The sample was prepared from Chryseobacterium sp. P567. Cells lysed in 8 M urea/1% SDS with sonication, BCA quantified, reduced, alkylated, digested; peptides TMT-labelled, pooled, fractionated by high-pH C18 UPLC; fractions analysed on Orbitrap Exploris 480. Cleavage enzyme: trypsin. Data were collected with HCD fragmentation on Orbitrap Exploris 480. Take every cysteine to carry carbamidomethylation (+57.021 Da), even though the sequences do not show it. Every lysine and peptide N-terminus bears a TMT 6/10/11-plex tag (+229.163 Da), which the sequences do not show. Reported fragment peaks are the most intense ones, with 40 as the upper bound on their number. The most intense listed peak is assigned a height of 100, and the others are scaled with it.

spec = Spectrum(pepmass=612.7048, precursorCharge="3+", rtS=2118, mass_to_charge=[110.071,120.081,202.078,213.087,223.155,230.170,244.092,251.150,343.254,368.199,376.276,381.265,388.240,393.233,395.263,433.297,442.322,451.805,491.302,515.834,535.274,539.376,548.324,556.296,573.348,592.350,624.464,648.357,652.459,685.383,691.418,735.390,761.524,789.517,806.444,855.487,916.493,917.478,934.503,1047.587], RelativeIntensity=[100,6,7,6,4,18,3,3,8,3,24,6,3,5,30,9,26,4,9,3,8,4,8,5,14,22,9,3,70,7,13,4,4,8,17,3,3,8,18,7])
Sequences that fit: {"LVPLHIQDVTDK": "very high, 99%"}
Mods: only the fixed ones; Elemental formula: C78[13C]8H144N18[15N]2O23; Precursor error: +0.2 ppm; Share of listed intensity explained: 84%; Residues the ladder does not order: none
Peaks accounted for: 110.071 H immonium, 223.155 LH-CO internal, 230.170 intact tag, 244.092 QD internal, 251.150 LH internal, 343.254 b1, 376.276 y1, 395.263 b5++, 442.322 b2, 451.805 b6++, 491.302 y2, 515.834 b7++, 539.376 b3, 573.348 b8++, 592.350 y3, 624.464 a4, 652.459 b4, 691.418 y4, 761.524 a5, 789.517 b5, 806.444 y5, 916.493 y6-H2O, 917.478 y6-NH3, 934.503 y6, 1047.587 y7